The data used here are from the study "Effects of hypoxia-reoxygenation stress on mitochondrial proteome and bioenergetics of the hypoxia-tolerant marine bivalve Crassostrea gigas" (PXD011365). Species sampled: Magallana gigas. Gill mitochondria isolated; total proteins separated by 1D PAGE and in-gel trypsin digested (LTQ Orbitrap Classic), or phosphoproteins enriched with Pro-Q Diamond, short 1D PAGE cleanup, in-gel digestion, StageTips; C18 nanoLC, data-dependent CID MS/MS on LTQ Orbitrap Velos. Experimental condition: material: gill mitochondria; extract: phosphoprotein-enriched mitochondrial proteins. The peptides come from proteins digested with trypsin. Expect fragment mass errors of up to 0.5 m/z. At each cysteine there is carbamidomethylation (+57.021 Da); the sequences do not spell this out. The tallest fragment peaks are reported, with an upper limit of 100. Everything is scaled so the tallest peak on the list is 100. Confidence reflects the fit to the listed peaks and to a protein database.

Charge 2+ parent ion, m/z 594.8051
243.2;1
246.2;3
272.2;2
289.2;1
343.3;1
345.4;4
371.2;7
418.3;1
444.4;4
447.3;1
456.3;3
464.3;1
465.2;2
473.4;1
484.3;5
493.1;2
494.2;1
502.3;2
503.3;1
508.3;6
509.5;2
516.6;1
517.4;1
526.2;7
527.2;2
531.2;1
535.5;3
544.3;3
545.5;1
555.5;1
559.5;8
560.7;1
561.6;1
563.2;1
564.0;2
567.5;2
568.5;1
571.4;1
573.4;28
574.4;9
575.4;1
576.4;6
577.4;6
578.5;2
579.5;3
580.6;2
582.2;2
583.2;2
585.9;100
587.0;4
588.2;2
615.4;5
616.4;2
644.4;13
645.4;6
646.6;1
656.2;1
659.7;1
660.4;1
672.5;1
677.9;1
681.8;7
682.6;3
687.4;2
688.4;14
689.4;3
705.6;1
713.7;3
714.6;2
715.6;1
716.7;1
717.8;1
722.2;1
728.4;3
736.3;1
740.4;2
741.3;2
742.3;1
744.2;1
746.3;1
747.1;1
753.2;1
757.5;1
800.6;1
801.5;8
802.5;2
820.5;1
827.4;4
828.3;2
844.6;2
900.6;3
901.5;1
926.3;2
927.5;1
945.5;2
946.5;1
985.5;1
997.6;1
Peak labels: y2 (246.2); y3 (345.4); y4 (444.4); y5 (573.4); y6 (688.4); y7 (801.5); y8 (900.6); b3-17 (371.2); b4-17 (484.3); b6-17 (728.4); b7-17 (827.4); p-18^2 (585.9); y5 M+1 (574.4); y6 M+1 (689.4); y7 M+1 (802.5); b7-17 M+1 (828.3); y8 M+1 (901.5)
Call: QCVIDEVVAR
Conf.: near certain, 99%
Other possibilities: none
Mods: only the fixed ones | Molecular formula: C49H85N15O17S | Backbone bonds with an ion: 7 of 9